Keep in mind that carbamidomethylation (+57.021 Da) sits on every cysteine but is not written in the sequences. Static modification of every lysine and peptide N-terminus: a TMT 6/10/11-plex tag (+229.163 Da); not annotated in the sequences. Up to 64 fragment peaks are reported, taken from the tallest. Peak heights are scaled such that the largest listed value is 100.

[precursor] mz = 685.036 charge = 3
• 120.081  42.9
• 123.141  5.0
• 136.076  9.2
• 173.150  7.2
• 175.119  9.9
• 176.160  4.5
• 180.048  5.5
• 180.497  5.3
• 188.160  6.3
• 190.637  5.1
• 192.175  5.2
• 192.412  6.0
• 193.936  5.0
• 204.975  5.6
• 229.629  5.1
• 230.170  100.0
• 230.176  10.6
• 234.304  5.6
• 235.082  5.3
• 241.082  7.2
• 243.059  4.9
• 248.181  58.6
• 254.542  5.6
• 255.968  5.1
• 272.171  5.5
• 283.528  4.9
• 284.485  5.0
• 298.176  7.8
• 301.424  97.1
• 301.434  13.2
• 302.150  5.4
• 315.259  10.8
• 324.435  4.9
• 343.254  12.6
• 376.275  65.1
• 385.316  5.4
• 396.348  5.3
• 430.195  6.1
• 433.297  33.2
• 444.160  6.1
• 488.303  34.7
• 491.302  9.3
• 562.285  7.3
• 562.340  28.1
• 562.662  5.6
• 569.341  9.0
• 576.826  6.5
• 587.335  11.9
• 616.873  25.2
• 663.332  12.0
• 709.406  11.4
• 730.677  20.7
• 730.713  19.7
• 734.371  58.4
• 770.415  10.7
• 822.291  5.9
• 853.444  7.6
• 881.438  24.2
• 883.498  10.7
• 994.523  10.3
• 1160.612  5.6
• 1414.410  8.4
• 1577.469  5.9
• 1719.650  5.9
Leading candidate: MSNTAFIVNHFADK (99%)
Mods: only the fixed ones
Chemical formula: C87[13C]8H147N21[15N]2O25S
Calculated mass: 2052.0868 Da
Intensity explained: 39%
Bond coverage: 9 of 13
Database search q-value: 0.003
Protein: Unconventional myosin-Vb (Myo5b, P21271)
Observed mass: 2052.086 Da
Interpreted peaks:
- cleaved tag, 230.170
- y1, 376.275
- b5, 734.371
- immonium F, 120.081
- y3, 562.340
- b6, 881.438
- b4, 663.332
- y4, 709.406
- b7, 994.523
- y2, 491.302
- a6, 853.444
- b3, 562.285

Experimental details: The biological material was derived from Mus musculus. Sample details: run type: fraction series; material: hippocampus; time: 12 months of age; extract: RIPA-insoluble fraction (8 M urea, 2% SDS); tmt mix: wild type and N40K transgenic; fraction: 25. Protein digestion was performed with trypsin. Fragment spectra were generated by HCD and measured on Q Exactive HF.